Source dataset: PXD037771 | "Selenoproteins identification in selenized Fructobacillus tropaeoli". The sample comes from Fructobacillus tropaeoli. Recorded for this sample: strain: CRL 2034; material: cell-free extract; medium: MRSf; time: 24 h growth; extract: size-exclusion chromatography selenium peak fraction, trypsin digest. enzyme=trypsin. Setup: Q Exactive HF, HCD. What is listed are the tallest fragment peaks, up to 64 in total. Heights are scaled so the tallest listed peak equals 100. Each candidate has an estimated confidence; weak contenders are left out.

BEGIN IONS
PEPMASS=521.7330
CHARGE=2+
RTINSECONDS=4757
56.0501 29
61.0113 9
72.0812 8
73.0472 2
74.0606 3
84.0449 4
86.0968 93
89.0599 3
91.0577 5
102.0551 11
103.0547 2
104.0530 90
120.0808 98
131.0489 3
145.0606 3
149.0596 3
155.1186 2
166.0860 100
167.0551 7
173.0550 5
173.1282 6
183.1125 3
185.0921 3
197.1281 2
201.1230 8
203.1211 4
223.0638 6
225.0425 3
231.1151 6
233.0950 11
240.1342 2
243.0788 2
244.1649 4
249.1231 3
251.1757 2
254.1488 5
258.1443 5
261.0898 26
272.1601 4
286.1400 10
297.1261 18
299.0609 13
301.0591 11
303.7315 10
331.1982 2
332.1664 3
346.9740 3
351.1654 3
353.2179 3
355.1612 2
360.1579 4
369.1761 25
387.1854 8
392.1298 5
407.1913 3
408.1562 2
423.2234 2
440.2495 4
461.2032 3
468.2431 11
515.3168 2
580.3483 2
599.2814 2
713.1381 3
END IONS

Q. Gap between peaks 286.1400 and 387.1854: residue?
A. A difference of 101.0454 is observed; it matches threonine (T), residue mass 101.0477.

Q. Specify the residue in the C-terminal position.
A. Phenylalanine, written F.

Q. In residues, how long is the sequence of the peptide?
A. Residues: 9.

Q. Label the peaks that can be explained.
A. 166.0860 is y1 | 297.1261 is y2 | 173.0550 is b2 | 286.1400 is b3 | 387.1854 is b4 | 408.1562 is y3-H2O | 369.1761 is b4-H2O | 468.2431 is b5-H2O | 599.2814 is b6-H2O | 145.0606 is a2 | 258.1443 is a3 | 173.1282 is TV-CO internal | 183.1125 is TV-H2O internal | 201.1230 is TV internal | 203.1211 is VM-CO internal | 231.1151 is VM internal | 233.0950 is ME-CO internal | 243.0788 is ME-H2O internal | 254.1488 is GLT-H2O internal | 261.0898 is ME internal | 272.1601 is GLT internal | 360.1579 is VME internal | 392.1298 is MEM internal | 461.2032 is TVME internal | 72.0812 is imm V | 74.0606 is imm T | 84.0449 is imm E-H2O | 86.0968 is imm L/I | 102.0551 is imm E | 104.0530 is imm M | 120.0808 is imm F

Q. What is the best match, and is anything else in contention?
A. DGLTVMEMF - confident